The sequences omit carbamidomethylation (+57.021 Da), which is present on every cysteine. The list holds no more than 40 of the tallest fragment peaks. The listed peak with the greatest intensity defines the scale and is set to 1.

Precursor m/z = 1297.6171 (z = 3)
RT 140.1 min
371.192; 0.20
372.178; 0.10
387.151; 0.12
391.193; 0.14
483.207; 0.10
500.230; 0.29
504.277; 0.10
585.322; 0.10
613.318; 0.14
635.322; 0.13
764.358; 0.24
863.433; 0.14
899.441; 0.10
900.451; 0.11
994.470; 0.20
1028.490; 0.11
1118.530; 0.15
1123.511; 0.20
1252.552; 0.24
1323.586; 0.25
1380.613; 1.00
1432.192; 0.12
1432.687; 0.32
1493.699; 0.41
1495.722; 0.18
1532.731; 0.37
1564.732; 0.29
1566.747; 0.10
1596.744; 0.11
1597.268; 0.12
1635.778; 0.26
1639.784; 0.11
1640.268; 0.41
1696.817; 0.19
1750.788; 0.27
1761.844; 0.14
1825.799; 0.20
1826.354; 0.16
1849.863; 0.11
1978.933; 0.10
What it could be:
  LQEELSQAEGTIDELKEQVDAALGAEEMVEMLTDR (0.99)
Mods: none; Elemental formula: C162H268N42O64S2; Calculated monoisotopic mass: 3889.8449 Da; Intensity explained: 73%; Bonds covered: 20 of 34; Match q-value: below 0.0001; Measured neutral mass: 3889.829 Da; Residues whose order the peaks leave open: L1-E3, S6-A8, G10-Q18, T33-R35
Fragment assignments:
371.192; 0.20 b3
372.178; 0.10 internal EEL
387.151; 0.12 internal QEE
391.193; 0.14 y3
483.207; 0.10 b4-NH3
500.230; 0.29 b4
504.277; 0.10 y4
585.322; 0.10 a5
613.318; 0.14 b5
635.322; 0.13 y5
764.358; 0.24 y6
863.433; 0.14 y7
899.441; 0.10 b8
900.451; 0.11 b8 M+1
994.470; 0.20 y8
1028.490; 0.11 b9
1118.530; 0.15 n/a
1123.511; 0.20 y9
1252.552; 0.24 y10
1323.586; 0.25 y11
1380.613; 1.00 y12
1432.192; 0.12 y26++
1432.687; 0.32 y26++ M+1
1493.699; 0.41 y13
1495.722; 0.18 n/a
1532.731; 0.37 n/a
1564.732; 0.29 y14
1566.747; 0.10 n/a
1596.744; 0.11 n/a
1597.268; 0.12 n/a
1635.778; 0.26 y15
1639.784; 0.11 y30++
1640.268; 0.41 n/a
1696.817; 0.19 n/a
1750.788; 0.27 y16
1761.844; 0.14 n/a
1825.799; 0.20 n/a
1826.354; 0.16 n/a
1849.863; 0.11 y17
1978.933; 0.10 n/a

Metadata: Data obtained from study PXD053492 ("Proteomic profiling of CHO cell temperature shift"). Derived from Cricetulus griseus. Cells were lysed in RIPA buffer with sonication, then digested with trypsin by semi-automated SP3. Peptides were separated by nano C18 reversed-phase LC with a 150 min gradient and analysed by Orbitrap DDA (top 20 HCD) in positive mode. Sample details: strain: CHO-K1 (monoclonal antibody producing); material: cells; medium: SFM-II; treatment: temperature shift to 31 °C. Digestion enzyme: trypsin. Acquisition details: instrument Orbitrap Eclipse, fragmentation HCD.